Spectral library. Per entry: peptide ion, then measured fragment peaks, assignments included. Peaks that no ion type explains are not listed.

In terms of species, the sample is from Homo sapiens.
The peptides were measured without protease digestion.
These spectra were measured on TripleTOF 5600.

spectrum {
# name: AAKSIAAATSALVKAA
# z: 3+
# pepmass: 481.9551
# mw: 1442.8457
# mz	norm. int. (%)	ion
272.16	36	y(3)-NH3+
289.18	72	y(3)+
388.26	54	y(4)+
471.29	16	b(5)+
476.28	19	precursor-NH3+++
501.34	100	y(5)+
542.33	37	b(6)+
572.37	29	y(6)+
613.37	53	b(7)+
659.41	18	y(7)+
684.40	37	b(8)+
760.46	24	y(8)+
785.45	35	b(9)+
854.47	21	b(10)-H2O+
925.51	32	b(11)-H2O+
1056.59	20	b(12)+
1283.78	21	b(14)+
1443.85	51	precursor+
}
Match confidence: 99%

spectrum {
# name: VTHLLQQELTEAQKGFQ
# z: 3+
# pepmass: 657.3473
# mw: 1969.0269
# mz	norm. int. (%)	ion
110.07	45	Imm-H
338.19	40	b(6)-NH3++
451.26	53	b(4)+
564.35	66	b(5)+
607.32	60	y(5)+
651.35	49	precursor-H2O+++
678.37	88	y(6)+
692.40	64	b(6)+
807.39	49	y(7)+
820.48	37	b(7)+
908.44	100	y(8)+
949.51	81	b(8)+
1021.53	44	y(9)+
}
Match confidence: 99%

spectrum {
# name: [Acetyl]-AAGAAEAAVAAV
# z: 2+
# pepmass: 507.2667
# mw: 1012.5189
# mz	norm. int. (%)	ion
185.09	33	b(2)+
242.11	100	b(3)+
272.12	36	internal AAE
313.15	89	b(4)+
384.19	39	b(5)+
513.23	82	b(6)+
584.27	43	b(7)+
655.30	50	b(8)+
754.36	40	b(9)+
825.41	42	b(10)+
}
Match confidence: 99%

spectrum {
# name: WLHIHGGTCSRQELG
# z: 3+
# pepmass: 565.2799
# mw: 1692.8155
# mz	norm. int. (%)	ion
110.07	16	Imm-H
159.09	15	Imm-W
223.15	13	internal LH-CO
251.15	19	internal LH
272.18	15	a(2)+
437.23	6	b(3)+
559.61	7	precursor-NH3+++
689.35	9	y(6)+
754.38	9	y(14)++
792.36	11	y(7)+
950.45	8	y(9)+
1007.47	29	y(10)+
1144.52	24	y(11)+
1257.60	7	y(12)+
1394.65	28	y(13)+
1488.70	12	b(13)-NH3+
1505.72	22	b(13)+
1618.82	8	b(14)+
1693.82	100	precursor+
}
Match confidence: 99%